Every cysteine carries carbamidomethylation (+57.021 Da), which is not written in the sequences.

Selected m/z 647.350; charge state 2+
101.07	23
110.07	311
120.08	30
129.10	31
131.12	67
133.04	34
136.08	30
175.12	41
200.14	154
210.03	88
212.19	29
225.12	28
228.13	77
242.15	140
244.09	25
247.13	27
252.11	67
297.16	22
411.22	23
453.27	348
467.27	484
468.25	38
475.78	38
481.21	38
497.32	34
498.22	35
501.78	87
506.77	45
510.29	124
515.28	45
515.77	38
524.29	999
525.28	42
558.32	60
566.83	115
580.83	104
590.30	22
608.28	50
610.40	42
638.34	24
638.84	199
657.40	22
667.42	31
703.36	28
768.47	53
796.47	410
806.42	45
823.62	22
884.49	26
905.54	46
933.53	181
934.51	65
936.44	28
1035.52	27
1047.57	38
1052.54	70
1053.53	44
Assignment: IQVRLGEHNID
How sure: toss-up
Runners-up: LQVRLGEHNID (toss-up)
Observed mass: 1292.685 Da
Annotated peaks for the leading candidate: y(2) 247.13; y(4) 498.22; y(9) 1052.54; b(2) 242.15; b(4) 497.32; b(5) 610.40; b(6) 667.42; b(7) 796.47; b(8) 933.53; b(8)++ 467.27; b(9) 1047.57; b(9)++ 524.29; b(10)++ 580.83; y(4)-NH3 481.21; y(8)-NH3 936.44; y(9)-NH3 1035.52; b(2)-NH3 225.12; b(9)-H2O++ 515.28; b(9)-NH3++ 515.77; a(7) 768.47; a(8) 905.54; p-H2O++ 638.34; p-NH3++ 638.84; int. QV-CO 200.14; int. QV 228.13; int. HN 252.11; imm(Q) 101.07; imm(H) 110.07

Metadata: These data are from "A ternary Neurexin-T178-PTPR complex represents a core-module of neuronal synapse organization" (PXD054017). Organisms in this study: Mus musculus and Rattus norvegicus. The peptides result from digestion with trypsin.